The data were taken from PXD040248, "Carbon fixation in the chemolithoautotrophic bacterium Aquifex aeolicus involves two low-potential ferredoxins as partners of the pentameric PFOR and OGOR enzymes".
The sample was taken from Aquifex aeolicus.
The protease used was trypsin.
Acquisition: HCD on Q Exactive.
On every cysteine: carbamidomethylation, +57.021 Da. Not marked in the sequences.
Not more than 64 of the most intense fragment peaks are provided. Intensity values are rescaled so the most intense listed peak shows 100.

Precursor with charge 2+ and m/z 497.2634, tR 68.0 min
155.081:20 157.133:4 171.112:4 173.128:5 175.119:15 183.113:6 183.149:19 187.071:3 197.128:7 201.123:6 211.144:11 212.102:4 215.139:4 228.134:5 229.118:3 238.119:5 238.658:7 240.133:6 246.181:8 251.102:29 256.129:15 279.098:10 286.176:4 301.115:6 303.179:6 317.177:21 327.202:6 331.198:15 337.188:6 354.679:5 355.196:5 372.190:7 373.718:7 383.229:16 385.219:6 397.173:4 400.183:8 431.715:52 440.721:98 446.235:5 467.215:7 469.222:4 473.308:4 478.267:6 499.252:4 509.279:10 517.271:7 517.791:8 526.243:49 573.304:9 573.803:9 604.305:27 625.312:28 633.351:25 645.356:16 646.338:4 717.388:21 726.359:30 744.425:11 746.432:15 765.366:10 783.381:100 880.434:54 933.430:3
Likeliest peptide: IPGTVGYMR (prob. 99%)
Mods: none
Chemical formula: C44H72N12O12S
Calculated mass: 992.5113 Da
Share of listed intensity explained: 58%
Bond coverage: 7 of 8
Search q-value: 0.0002
Protein match: Cytochrome c oxidase subunit II (coxB2, O67936)
Protein positions: 46-54
Taxon: Aquifex aeolicus
Neutral mass: 992.512 Da
Cleavage: one end was not made by the enzyme
Stretches of unproven order: Y7-M8
Fragment ions:
  155.081 int PG
  173.128 int TV-CO
  175.119 y1+
  183.113 int TV-H2O
  183.149 a2+
  201.123 int TV
  211.144 b2+
  238.119 int PGT-H2O
  256.129 int PGT
  354.679 y6-H2O++
  355.196 int PGTV
  431.715 y8-H2O++
  440.721 y8++
  469.222 y3+
  526.243 y4+
  625.312 y5+
  726.359 y6+
  765.366 y7-H2O+
  783.381 y7+
  880.434 y8+